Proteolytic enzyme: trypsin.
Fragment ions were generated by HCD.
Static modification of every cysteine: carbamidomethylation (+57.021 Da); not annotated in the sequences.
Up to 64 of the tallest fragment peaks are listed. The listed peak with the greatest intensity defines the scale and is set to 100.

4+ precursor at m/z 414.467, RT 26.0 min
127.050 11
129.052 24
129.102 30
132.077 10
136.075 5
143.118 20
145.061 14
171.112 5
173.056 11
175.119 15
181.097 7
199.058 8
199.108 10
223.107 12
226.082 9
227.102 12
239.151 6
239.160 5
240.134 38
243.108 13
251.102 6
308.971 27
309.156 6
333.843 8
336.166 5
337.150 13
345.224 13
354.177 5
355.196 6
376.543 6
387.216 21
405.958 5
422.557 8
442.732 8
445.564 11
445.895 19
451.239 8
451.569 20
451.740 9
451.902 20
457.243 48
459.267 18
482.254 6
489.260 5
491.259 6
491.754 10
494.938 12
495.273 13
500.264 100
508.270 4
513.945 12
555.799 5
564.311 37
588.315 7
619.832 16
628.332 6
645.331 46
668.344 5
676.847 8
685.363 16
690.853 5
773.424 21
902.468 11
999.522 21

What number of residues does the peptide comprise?
The peptide has 15 residues.

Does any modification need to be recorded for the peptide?
The answer is no.

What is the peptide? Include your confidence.
DGLNQKPEKGENGIR (secure)

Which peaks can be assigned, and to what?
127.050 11 none
129.052 24 none
129.102 30 none
132.077 10 none
136.075 5 none
143.118 20 int. GL-28
145.061 14 a2
171.112 5 int. GL
173.056 11 b2
175.119 15 y1
181.097 7 none
199.058 8 none
199.108 10 int. PE-28
223.107 12 none
226.082 9 none
227.102 12 int. PE
239.151 6 none
239.160 5 none
240.134 38 none
243.108 13 int. NQ
251.102 6 none
308.971 27 none
309.156 6 none
333.843 8 y9^3
336.166 5 none
337.150 13 none
345.224 13 y3
354.177 5 none
355.196 6 int. KPE
376.543 6 y10^3
387.216 21 y7^2
405.958 5 none
422.557 8 none
442.732 8 y8-18^2
445.564 11 none
445.895 19 none
451.239 8 none
451.569 20 none
451.740 9 y8^2
451.902 20 none
457.243 48 y12^3
459.267 18 y4
482.254 6 none
489.260 5 none
491.259 6 y9-18^2
491.754 10 y9-17^2
494.938 12 y13^3
495.273 13 y13^3 isotope
500.264 100 y9^2
508.270 4 none
513.945 12 y14^3
555.799 5 y10-17^2
564.311 37 y10^2
588.315 7 y5
619.832 16 y11-17^2
628.332 6 none
645.331 46 y6
668.344 5 none
676.847 8 y12-17^2
685.363 16 y12^2
690.853 5 none
773.424 21 y7
902.468 11 y8
999.522 21 y9

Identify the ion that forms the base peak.
m/z 500.264 represents y9^2, namely the last 9 residues (PEKGENGIR), charge 2+.